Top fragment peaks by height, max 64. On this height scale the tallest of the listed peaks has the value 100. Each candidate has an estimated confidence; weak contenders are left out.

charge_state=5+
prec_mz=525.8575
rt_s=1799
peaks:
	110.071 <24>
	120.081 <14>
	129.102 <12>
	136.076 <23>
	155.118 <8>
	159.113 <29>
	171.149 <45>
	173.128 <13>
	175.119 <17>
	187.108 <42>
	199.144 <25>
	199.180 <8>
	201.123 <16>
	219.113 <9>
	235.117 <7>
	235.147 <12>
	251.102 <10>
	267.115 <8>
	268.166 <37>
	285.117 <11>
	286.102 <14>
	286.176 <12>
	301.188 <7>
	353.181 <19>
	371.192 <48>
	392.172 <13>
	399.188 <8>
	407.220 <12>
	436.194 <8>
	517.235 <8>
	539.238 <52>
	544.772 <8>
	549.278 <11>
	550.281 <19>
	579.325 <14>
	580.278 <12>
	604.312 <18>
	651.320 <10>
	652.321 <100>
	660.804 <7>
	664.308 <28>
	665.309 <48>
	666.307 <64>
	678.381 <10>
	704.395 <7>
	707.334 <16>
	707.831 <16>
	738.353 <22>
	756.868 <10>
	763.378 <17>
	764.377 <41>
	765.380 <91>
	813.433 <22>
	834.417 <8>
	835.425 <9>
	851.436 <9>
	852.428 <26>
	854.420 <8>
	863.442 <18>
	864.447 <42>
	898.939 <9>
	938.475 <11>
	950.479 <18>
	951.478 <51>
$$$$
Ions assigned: y1 +R 175.119; y5 579.325; y7 +PH 813.433; y7²⁺ 407.220; y12²⁺ 707.334; y13²⁺ +V 756.868; b13²⁺ 707.831; imm H 110.071; imm F 120.081; imm Y 136.076
Ranked matches:
  VYMGHGGKPWVSDFNHPHYLAGR 0.90
Formula: C121H169N35O30S | Precursor mass error: +0.6 ppm | Intensity explained: 12% | Cleavages seen: 6 of 22 | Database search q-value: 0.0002 | Protein match: Cytosolic non-specific dipeptidase (CNDP2, Q3ZC84) | Precursor neutral mass: 2624.251 Da

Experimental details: Taxonomy: Bos taurus. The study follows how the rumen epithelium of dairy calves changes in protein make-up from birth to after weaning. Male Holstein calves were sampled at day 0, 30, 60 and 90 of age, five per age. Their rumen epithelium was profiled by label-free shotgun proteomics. Conditions of this sample: strain: Holstein; material: rumen epithelium. Digested with trypsin. MS instrument: Q Exactive HF | fragmentation: HCD.